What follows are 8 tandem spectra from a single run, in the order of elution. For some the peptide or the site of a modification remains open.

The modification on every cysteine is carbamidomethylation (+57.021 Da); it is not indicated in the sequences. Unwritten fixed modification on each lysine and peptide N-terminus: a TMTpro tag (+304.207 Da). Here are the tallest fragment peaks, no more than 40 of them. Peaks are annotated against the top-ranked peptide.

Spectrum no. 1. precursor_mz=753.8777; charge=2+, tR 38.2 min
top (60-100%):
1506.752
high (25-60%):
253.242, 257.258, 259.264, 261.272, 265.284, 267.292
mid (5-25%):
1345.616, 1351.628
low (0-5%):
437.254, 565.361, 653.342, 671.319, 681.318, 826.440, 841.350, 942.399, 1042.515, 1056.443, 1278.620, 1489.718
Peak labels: 1506.752 is precursor, 826.440 is y4, 681.318 is b3, 841.350 is b4, 942.399 is b5, 1042.515 is y6, 1056.443 is b6, 565.361 is y2, 437.254 is a1
Best candidate: CSECTNK
Reliability: high, 90%
PTMs: only the fixed ones
Mass error: -3.6 ppm
Matched intensity: 30%
Bonds covered: 5 of 6
Measured neutral mass: 1505.741 Da

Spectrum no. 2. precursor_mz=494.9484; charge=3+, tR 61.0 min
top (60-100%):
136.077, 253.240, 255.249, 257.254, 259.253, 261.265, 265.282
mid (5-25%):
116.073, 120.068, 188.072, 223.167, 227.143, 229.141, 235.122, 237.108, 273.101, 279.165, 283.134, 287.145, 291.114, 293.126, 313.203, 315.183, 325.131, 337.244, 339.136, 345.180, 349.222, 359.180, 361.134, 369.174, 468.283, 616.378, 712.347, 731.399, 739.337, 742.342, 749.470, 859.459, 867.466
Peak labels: 136.077 is Imm-Y, 616.378 is y5, 468.283 is b1, 867.466 is b4, 859.459 is y7, 731.399 is y6
Best candidate: YRQDLQLSR
Reliability: high, 90%
PTMs: only the fixed ones
Mass error: -2.8 ppm
Matched intensity: 14%
Bonds covered: 4 of 8
Measured neutral mass: 1481.823 Da

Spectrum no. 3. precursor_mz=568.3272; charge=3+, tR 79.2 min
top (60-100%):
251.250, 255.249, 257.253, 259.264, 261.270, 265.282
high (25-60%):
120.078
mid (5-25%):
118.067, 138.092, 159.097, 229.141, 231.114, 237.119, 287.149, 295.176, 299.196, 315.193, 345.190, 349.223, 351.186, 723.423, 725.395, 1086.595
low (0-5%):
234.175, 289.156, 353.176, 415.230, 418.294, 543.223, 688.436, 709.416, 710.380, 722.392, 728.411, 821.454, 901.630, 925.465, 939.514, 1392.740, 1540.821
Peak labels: 120.078 is Imm-F, 418.294 is b1
Best candidate: IAESDFEKR
Reliability: low, 40%
Other possibilities: SRFAPRGAPHFR (very low, 20%)
Measured neutral mass: 1701.960 Da

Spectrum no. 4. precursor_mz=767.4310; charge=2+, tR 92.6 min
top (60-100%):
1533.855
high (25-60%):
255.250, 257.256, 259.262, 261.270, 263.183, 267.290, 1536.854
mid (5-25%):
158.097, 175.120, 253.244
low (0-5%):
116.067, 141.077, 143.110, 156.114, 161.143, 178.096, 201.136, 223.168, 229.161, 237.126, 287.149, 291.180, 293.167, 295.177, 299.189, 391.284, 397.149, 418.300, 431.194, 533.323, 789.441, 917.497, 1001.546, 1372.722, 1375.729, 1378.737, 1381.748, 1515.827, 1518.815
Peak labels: 1533.855 is precursor, 175.120 is y1, 533.323 is b2, 1001.546 is y8, 789.441 is b4, 418.300 is b1, 917.497 is b5
Best candidate: LDQQQLSELR
Reliability: high, 90%
PTMs: only the fixed ones
Mass error: -0.6 ppm
Matched intensity: 28%
Bonds covered: 5 of 9
Measured neutral mass: 1532.847 Da

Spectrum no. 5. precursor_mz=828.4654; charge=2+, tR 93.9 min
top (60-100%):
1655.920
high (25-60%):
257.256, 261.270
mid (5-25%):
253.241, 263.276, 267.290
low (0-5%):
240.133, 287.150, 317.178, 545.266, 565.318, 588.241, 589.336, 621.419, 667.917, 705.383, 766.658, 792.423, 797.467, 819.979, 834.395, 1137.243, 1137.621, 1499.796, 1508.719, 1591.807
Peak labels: 1655.920 is precursor, 621.419 is y3, 705.383 is b3, 1137.621 is y7, 792.423 is b4
Best candidate: DVWSNEAVK
Reliability: high, 90%
PTMs: only the fixed ones
Mass error: -0.8 ppm
Matched intensity: 43%
Bonds covered: 4 of 8
Measured neutral mass: 1654.916 Da

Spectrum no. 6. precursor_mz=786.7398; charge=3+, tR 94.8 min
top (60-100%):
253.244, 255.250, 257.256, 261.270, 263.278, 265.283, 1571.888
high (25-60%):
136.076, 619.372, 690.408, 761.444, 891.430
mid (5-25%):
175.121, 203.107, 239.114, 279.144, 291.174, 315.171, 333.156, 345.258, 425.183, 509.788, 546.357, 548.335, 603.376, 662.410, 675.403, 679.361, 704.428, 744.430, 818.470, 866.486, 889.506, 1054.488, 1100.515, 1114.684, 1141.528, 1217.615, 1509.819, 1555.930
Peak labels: 891.430 is y7, 690.408 is b5, 136.076 is Imm-Y, 761.444 is b6, 619.372 is b4, 1141.528 is y9, 889.506 is b7, 548.335 is b3, 679.361 is y5, 175.121 is y1, 1054.488 is y8, 662.410 is a5
Best candidate: VSGAAAQQTVSYPDNLNYR
Reliability: very high, 99%
PTMs: only the fixed ones
Mass error: +1.7 ppm
Matched intensity: 29%
Bonds covered: 10 of 18
Measured neutral mass: 2357.198 Da

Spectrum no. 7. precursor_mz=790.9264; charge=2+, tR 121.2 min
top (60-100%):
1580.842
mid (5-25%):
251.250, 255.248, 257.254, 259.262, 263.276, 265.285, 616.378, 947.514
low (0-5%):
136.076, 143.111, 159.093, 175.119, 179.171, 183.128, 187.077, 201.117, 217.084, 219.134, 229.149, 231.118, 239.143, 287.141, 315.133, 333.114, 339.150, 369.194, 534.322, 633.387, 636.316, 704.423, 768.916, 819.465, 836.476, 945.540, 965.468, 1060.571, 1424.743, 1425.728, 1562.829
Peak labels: 1580.842 is precursor, 616.378 is y5, 175.119 is y1, 965.468 is b6, 636.316 is b3, 1060.571 is y9, 945.540 is y8
Best candidate: TDDLTDLLQSR
Reliability: high, 90%
PTMs: only the fixed ones
Mass error: +0.3 ppm
Matched intensity: 40%
Bonds covered: 4 of 10
Measured neutral mass: 1579.838 Da

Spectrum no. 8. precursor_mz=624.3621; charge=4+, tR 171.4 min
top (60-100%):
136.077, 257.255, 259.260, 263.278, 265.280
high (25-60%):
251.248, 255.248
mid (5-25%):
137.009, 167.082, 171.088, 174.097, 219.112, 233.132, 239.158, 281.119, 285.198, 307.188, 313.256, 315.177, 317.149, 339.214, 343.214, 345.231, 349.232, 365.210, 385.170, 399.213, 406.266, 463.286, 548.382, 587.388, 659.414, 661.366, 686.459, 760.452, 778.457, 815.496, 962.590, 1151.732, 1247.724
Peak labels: 136.077 is Imm-Y, 686.459 is y6, 778.457 is b5, 659.414 is b4-H2O, 760.452 is b5-H2O, 463.286 is b2, 587.388 is y5, 1247.724 is precursor++, 406.266 is b1, 815.496 is y7, 548.382 is a3, 962.590 is b7
Best candidate: TGLTTLAQAVQAGYEVTVLVR
Reliability: high, 90%
PTMs: only the fixed ones
Mass error: +2.6 ppm
Matched intensity: 26%
Bonds covered: 7 of 20
Measured neutral mass: 2493.419 Da

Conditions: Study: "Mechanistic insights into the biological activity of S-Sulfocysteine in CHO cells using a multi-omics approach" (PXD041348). Source organism: Cricetulus griseus. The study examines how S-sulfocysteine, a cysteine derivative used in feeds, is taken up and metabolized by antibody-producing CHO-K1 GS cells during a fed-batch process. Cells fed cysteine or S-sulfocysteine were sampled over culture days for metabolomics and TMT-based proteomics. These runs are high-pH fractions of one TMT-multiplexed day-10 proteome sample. Conditions of this sample: run type: fraction series; strain: CHO-K1 GS; material: cells; extract: tryptic peptides, high pH reversed-phase fraction; fraction: fraction 2. The proteins had been digested by trypsin. Mass spectrometer used: timsTOF Pro.